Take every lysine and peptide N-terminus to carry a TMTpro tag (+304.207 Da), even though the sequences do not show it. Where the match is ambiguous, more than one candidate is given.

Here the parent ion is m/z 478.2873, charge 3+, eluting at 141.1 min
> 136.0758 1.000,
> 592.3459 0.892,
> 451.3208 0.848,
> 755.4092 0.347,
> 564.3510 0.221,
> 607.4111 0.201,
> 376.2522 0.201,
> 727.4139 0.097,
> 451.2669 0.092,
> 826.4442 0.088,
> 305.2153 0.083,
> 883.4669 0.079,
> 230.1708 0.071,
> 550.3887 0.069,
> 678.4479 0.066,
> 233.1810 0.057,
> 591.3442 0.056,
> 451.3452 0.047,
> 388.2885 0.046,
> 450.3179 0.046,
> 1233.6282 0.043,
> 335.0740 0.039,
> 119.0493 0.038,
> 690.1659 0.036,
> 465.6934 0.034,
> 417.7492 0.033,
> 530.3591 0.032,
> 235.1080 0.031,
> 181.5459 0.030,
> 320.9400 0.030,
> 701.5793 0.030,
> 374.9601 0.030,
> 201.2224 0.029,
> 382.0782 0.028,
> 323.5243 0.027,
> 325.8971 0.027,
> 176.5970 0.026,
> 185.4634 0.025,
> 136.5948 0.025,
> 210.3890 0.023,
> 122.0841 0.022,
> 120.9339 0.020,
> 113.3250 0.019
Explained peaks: 451.32 is y1 +K, 550.39 is y2 +V, 607.41 is y3 +G, 678.45 is y4 +A, 376.25 is b1 +A, 592.35 is b3 +CL, 755.41 is b4 +Y, 826.44 is b5 +A, 883.47 is b6 +G, 451.27 is a2, 564.35 is a3, 727.41 is a4, 235.11 is internal-YA, 136.08 is immonium Y, 305.22 is tag ion
Possible sequences:
#1 ACLYAGVK: 99%
Error: -0.3 ppm; Intensity explained: 82%; Cleavages seen: 6 of 7; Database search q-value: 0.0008

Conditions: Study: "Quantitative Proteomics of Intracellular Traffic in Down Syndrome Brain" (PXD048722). The biological material was derived from Mus musculus. Sample details: strain: Ts65Dn x B6C3F1 offspring; material: cerebral cortex synaptic fraction; extract: Triton-insoluble synaptic fraction. Enzyme used for proteolysis: trypsin. These spectra were measured on Orbitrap Fusion.